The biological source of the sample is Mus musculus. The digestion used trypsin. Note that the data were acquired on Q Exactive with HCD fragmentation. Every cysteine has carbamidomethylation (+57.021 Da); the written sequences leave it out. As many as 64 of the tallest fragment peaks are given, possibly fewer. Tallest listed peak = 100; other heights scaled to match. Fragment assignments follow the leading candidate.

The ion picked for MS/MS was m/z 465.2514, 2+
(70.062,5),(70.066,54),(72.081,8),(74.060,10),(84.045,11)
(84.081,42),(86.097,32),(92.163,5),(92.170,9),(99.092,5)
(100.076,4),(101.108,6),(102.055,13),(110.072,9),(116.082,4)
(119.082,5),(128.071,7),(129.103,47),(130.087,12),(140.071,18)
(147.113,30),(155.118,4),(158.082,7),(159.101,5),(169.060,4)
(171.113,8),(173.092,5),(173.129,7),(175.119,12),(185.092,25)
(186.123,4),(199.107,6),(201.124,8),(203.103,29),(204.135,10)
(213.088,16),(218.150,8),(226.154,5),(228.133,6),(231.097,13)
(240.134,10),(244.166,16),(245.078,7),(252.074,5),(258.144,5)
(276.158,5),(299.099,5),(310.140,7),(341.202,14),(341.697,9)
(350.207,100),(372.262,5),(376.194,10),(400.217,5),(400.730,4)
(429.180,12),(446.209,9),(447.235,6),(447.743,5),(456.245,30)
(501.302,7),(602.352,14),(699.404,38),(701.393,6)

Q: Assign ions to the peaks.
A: 70.066: imm. P, 74.060: imm. T, 84.045: imm. E-H2O, 84.081: imm. K-NH3, 101.108: imm. K, 102.055: a1, 129.103: y1-H2O, 130.087: y1-NH3, 147.113: y1, 171.113: internal TP-CO, 199.107: internal TP, 203.103: a2, 213.088: b2-H2O, 226.154: y2-H2O, 231.097: b2, 240.134: internal EK-H2O, 244.166: y2, 258.144: internal EK, 310.140: b3-H2O, 341.202: y6-H2O++, 350.207: y6++, 372.262: y3, 400.730: y7++, 456.245: p-H2O++, 501.302: y4, 602.352: y5, 699.404: y6

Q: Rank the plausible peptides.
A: {"ETPTEKPK": "firm"}

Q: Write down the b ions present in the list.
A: b2.

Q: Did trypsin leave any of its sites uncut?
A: No missed cleavages.

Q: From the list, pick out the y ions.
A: y1, y2, y3, y4, y5, y6 and y7.

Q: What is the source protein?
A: Neurofilament heavy polypeptide (Nefh, P19246), residues 938 to 945.